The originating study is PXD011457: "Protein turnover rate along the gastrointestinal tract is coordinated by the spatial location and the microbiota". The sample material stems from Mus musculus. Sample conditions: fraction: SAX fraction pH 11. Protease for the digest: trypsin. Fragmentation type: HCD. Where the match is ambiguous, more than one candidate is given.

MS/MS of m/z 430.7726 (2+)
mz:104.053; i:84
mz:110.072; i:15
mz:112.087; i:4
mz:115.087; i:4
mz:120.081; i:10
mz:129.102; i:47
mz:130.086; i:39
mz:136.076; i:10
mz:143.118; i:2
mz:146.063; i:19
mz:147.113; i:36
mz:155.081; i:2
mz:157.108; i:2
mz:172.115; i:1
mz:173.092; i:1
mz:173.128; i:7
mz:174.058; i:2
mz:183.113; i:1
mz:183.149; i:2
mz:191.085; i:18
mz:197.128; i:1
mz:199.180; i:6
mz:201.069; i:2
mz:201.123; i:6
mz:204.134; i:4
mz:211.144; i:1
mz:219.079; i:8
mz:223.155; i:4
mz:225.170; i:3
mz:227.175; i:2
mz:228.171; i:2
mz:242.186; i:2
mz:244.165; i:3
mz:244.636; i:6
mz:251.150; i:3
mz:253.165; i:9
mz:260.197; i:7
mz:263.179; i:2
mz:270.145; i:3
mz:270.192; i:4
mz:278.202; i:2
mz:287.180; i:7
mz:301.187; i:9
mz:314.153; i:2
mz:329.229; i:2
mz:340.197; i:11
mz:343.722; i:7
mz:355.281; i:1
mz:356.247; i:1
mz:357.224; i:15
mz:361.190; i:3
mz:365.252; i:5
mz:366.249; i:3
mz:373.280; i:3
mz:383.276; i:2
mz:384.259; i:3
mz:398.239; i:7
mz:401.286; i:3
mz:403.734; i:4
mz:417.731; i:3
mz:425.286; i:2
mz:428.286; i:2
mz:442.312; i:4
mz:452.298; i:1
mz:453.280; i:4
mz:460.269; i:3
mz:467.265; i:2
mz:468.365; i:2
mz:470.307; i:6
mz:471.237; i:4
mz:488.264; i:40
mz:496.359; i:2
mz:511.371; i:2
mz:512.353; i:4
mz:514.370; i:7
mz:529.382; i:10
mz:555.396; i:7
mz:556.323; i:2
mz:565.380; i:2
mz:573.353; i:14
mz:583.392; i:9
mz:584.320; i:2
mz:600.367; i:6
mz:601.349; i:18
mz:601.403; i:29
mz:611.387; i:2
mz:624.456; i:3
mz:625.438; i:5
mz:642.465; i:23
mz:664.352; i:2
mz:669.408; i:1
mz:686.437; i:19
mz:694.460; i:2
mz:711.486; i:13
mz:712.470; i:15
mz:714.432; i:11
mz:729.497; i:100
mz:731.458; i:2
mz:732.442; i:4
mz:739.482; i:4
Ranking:
#1 MSIRILK (very high)
Formula: C38H73N11O9S; Calculated mass: 859.5313 Da; Precursor mass error: -0.8 ppm; Explained intensity: 69%; Species: Mus musculus; Neutral mass: 859.531 Da; Order not shown by the fragments: none
Identified fragments: 104.053: imm(M), 112.087: imm(R-NH3), 129.102: y_1-H2O, 130.086: y_1-NH3, 147.113: y_1, 173.128: SI-CO internal, 183.113: SI-H2O internal, 191.085: a_2, 199.180: IL-CO internal, 201.069: b_2-H2O, 201.123: SI internal, 219.079: b_2, 227.175: IL internal, 242.186: y_2-H2O, 244.636: b_4^2, 260.197: y_2, 270.192: IR internal, 314.153: b_3-H2O, 357.224: SIR internal, 365.252: y_6^2, 373.280: y_3, 383.276: IRI internal, 460.269: a_4, 470.307: SIRI internal, 471.237: b_4-NH3, 488.264: b_4, 496.359: IRIL internal, 511.371: y_4-H2O, 512.353: y_4-NH3, 529.382: y_4, 573.353: a_5, 584.320: b_5-NH3, 601.349: b_5, 625.438: y_5-NH3, 642.465: y_5, 686.437: a_6, 711.486: y_6-H2O, 712.470: y_6-NH3, 714.432: b_6, 729.497: y_6